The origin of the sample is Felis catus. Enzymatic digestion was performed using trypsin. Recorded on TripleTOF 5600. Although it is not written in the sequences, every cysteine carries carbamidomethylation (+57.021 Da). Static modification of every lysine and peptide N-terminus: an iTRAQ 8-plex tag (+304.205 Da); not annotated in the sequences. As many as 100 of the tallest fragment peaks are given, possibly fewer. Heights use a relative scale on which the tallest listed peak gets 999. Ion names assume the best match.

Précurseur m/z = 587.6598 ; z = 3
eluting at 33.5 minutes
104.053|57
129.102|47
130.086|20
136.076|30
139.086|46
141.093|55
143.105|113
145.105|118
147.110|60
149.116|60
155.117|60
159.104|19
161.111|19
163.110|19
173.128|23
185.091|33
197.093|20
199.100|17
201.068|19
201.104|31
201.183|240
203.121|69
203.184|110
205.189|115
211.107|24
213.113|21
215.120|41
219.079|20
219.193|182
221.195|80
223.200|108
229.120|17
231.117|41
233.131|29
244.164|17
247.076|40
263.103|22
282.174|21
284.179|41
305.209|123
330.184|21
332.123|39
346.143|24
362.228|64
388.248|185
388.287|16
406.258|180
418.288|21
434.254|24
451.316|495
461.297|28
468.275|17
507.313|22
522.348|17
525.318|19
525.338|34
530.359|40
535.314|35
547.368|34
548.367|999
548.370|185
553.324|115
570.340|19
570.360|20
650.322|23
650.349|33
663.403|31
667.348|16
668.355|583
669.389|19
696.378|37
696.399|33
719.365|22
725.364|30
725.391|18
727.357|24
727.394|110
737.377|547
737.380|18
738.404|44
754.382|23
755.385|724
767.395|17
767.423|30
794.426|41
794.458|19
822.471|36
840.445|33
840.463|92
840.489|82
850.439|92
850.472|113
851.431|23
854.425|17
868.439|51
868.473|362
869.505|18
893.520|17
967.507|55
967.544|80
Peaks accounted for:
y1 +K: 451.316
y2 +P: 548.370
y3 +D: 663.403
y4 +M: 794.426
y5 +V: 893.520
b1 +T: 406.258
b2 +F: 553.324
b3 +D: 668.355
b4 +S: 755.385
b5 +I: 868.473
b6 +V: 967.544
y2-18: 530.359
b2-18: 535.314
b3-18: 650.349
b4-18: 737.377
b5-18: 850.472
a2: 525.338
a4: 727.394
internal VM-28: 203.121
internal MD-28: 219.079
internal VM: 231.117
internal MD: 247.076
internal FD: 263.103
internal VMD: 346.143
imm M: 104.053
cleaved tag: 305.209
Best hit: TFDSIVMDPK (prob. 99%)
Mods: only the fixed ones | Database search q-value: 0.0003 | Taxon: Felis catus